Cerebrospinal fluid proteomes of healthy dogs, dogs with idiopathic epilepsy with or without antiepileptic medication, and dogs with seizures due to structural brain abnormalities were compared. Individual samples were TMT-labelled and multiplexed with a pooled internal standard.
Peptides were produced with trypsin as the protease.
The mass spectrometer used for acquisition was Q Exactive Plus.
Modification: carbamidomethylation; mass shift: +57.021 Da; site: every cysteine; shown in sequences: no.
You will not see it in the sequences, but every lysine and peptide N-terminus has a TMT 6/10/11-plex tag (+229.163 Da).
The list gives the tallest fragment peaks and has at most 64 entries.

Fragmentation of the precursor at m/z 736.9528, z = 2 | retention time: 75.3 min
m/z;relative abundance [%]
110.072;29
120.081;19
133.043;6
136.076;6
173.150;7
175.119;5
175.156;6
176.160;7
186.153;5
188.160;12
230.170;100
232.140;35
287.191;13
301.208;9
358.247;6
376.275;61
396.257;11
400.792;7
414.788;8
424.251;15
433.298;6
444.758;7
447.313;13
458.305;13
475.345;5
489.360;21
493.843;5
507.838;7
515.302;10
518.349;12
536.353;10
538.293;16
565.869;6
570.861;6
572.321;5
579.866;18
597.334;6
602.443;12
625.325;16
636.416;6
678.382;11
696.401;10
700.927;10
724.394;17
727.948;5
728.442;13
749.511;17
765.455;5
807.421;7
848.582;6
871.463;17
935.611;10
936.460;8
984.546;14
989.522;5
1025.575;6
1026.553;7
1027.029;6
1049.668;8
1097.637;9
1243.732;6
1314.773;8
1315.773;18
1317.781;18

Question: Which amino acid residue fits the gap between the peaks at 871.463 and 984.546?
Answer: With a residue mass of 113.084, leucine or isoleucine (L/I) matches the gap of 113.083.

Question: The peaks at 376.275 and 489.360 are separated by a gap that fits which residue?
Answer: Here the gap is 113.085, a match for leucine or isoleucine (L/I) with its residue mass of 113.084.

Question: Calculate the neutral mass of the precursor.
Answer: The calculation (m/z − 1.00728) × 2 returns 1471.891 Da.

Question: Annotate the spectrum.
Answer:
376.275	y(1)+ +K
489.360	y(2)+ +L
602.443	y(3)+ +L
749.511	y(4)+ +F
848.582	y(5)+ +V
935.611	y(6)+ +S
287.191	b(1)+ +G
424.251	b(2)+ +H
538.293	b(3)+ +N
625.325	b(4)+ +S
724.394	b(5)+ +V
871.463	b(6)+ +F
984.546	b(7)+ +L
1097.637	b(8)+ +L
396.257	a(2)+
597.334	a(4)+
696.401	a(5)+
727.948	p-H2O++
728.442	p-NH3++
110.072	imm H
120.081	imm F
230.170	cleaved tag

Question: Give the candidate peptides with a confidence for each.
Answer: {"GHNSVFLLK": "secure"}
Probable co-eluting peptide: KQLSVGSIEECAAK, 3+, precursor 736.43. Ions: y(2)+ 447.313, y(3)+ 518.349, y(4)+ 678.382, y(5)+ 807.421, y(6)+ 936.460